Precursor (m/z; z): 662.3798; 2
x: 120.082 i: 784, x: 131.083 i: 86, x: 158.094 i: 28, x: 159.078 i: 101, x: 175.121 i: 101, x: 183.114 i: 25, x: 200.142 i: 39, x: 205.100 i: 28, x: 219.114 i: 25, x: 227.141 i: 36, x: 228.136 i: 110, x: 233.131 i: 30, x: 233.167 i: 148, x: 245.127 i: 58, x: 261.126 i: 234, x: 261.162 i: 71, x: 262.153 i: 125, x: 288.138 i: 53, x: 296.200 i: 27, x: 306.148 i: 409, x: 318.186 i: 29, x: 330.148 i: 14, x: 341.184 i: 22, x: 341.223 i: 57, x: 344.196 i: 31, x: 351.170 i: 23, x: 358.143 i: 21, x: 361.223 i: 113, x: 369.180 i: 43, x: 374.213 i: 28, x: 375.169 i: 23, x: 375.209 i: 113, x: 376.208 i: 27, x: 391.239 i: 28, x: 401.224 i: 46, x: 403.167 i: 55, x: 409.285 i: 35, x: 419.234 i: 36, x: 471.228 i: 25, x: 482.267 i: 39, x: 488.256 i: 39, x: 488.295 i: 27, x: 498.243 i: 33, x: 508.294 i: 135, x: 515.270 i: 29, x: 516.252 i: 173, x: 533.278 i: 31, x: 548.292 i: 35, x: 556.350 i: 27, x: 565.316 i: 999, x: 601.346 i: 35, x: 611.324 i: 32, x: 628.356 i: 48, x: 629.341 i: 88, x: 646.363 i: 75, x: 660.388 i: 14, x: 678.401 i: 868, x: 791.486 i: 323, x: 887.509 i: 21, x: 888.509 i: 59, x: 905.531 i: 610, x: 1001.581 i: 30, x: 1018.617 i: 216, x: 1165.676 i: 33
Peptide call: SAFLNLIGFVSR
Confidence: firm, 99%
Formula: C62H98N16O16
Theoretical neutral mass: 1322.7347 Da
Matched intensity: 88%
Protein's organism: Homo sapiens
Observed mass: 1322.745 Da
Stretches of unproven order: S1-A2
Peaks accounted for:
x: 120.082 i: 784 ann: immonium F, x: 131.083 i: 86 ann: a2, x: 158.094 i: 28 ann: y1-NH3, x: 159.078 i: 101 ann: b2, x: 175.121 i: 101 ann: y1, x: 183.114 i: 25 ann: ?, x: 200.142 i: 39 ann: internal-LN-CO, x: 205.100 i: 28 ann: internal-GF, x: 219.114 i: 25 ann: internal-AF, x: 227.141 i: 36 ann: ?, x: 228.136 i: 110 ann: internal-LN, x: 233.131 i: 30 ann: ?, x: 233.167 i: 148 ann: internal-FL-CO, x: 245.127 i: 58 ann: y2-NH3, x: 261.126 i: 234 ann: ?, x: 261.162 i: 71 ann: internal-FL, x: 262.153 i: 125 ann: y2, x: 288.138 i: 53 ann: b3-H2O, x: 296.200 i: 27 ann: ?, x: 306.148 i: 409 ann: b3, x: 318.186 i: 29 ann: internal-IGF, x: 330.148 i: 14 ann: ?, x: 341.184 i: 22 ann: ?, x: 341.223 i: 57 ann: internal-LNL, x: 344.196 i: 31 ann: y3-NH3, x: 351.170 i: 23 ann: ?, x: 358.143 i: 21 ann: ?, x: 361.223 i: 113 ann: y3, x: 369.180 i: 43 ann: ?, x: 374.213 i: 28 ann: ?, x: 375.169 i: 23 ann: ?, x: 375.209 i: 113 ann: internal-FLN, x: 376.208 i: 27 ann: ?, x: 391.239 i: 28 ann: a4, x: 401.224 i: 46 ann: b4-H2O, x: 403.167 i: 55 ann: ?, x: 409.285 i: 35 ann: ?, x: 419.234 i: 36 ann: b4, x: 471.228 i: 25 ann: ?, x: 482.267 i: 39 ann: ?, x: 488.256 i: 39 ann: ?, x: 488.295 i: 27 ann: internal-FLNL, x: 498.243 i: 33 ann: ?, x: 508.294 i: 135 ann: y4, x: 515.270 i: 29 ann: b5-H2O, x: 516.252 i: 173 ann: b5-NH3, x: 533.278 i: 31 ann: b5, x: 548.292 i: 35 ann: y5-NH3, x: 556.350 i: 27 ann: ?, x: 565.316 i: 999 ann: y5, x: 601.346 i: 35 ann: ?, x: 611.324 i: 32 ann: ?, x: 628.356 i: 48 ann: b6-H2O, x: 629.341 i: 88 ann: b6-NH3, x: 646.363 i: 75 ann: b6, x: 660.388 i: 14 ann: y6-H2O, x: 678.401 i: 868 ann: y6, x: 791.486 i: 323 ann: y7, x: 887.509 i: 21 ann: ?, x: 888.509 i: 59 ann: y8-NH3, x: 905.531 i: 610 ann: y8, x: 1001.581 i: 30 ann: y9-NH3, x: 1018.617 i: 216 ann: y9, x: 1165.676 i: 33 ann: y10

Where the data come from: Species: Homo sapiens. Precursor fragmentation: HCD.